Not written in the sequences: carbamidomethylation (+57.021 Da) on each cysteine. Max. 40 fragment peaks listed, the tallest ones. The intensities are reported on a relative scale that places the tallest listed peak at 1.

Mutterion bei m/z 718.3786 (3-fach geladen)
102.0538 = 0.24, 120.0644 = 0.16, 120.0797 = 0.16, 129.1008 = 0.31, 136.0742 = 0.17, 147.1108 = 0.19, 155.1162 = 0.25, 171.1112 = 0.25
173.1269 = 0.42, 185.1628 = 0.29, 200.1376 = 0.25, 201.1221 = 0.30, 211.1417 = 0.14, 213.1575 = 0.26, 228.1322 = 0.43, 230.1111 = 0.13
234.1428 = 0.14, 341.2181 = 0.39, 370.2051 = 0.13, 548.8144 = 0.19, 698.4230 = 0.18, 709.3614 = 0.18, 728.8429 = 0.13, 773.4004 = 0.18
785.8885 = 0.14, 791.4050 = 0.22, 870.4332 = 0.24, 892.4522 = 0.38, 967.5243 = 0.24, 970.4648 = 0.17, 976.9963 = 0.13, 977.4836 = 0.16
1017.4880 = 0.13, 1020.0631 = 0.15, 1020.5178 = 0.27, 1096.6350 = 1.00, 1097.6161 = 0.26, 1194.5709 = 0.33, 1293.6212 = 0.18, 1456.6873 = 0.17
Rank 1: LSGGVAVLYVGAASEVEM[Oxidation]KEK (90%)
PTMs: oxidation on M18 | Chemical formula: C94H157N23O32S
Fragment annotation: 102.0538: imm E; 129.1008: y1-H2O; 136.0742: imm Y; 147.1108: y1; 173.1269: a2; 201.1221: b2; 228.1322: internal GVA; 230.1111: internal AAS; 728.8429: y13++; 870.4332: y16++; 976.9963: y19++; 1020.5178: y20++; 1194.5709: y11; 1293.6212: y12; 1456.6873: y13

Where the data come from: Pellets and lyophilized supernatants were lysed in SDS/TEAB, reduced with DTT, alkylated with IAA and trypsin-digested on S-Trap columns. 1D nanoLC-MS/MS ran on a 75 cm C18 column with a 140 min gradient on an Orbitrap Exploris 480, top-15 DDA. Proteolysis was carried out with trypsin. Run on Orbitrap Exploris 480, fragmented with HCD.